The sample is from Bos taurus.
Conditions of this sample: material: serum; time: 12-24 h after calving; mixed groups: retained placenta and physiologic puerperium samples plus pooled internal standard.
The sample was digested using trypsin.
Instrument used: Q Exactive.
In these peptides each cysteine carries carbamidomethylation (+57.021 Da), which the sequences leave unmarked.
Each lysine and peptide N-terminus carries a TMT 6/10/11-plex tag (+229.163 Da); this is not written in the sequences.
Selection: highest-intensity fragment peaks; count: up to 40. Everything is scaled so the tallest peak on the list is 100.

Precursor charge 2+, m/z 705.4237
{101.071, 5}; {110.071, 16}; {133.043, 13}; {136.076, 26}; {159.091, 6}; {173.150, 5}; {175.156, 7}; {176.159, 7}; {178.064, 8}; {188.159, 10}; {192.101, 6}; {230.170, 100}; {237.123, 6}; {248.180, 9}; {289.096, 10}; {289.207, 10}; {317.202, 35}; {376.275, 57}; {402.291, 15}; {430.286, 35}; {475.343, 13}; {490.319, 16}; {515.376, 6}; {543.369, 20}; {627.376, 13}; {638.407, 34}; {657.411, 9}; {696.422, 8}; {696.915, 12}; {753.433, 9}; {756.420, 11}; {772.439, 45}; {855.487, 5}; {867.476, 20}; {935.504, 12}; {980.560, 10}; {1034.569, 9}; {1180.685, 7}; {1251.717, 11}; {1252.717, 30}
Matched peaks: 136.076 -> immonium Y, 230.170 -> tag ion, 289.207 -> a1, 317.202 -> b1, 376.275 -> y1, 402.291 -> a2, 430.286 -> b2, 475.343 -> y2, 515.376 -> a3, 543.369 -> b3, 638.407 -> y3, 657.411 -> b4, 696.422 -> precursor-H2O^2, 696.915 -> precursor-NH3^2, 753.433 -> y4, 772.439 -> b5, 867.476 -> y5, 935.504 -> b6, 980.560 -> y6, 1034.569 -> b7
Likeliest peptide: SLINDYVK
Confidence: 99%
Mods: only the fixed ones
Formula: C59[13C]8H110N12[15N]2O18
Theoretical neutral mass: 1408.8332 Da
Cleavages seen: 7 of 7
Order taken from the database: none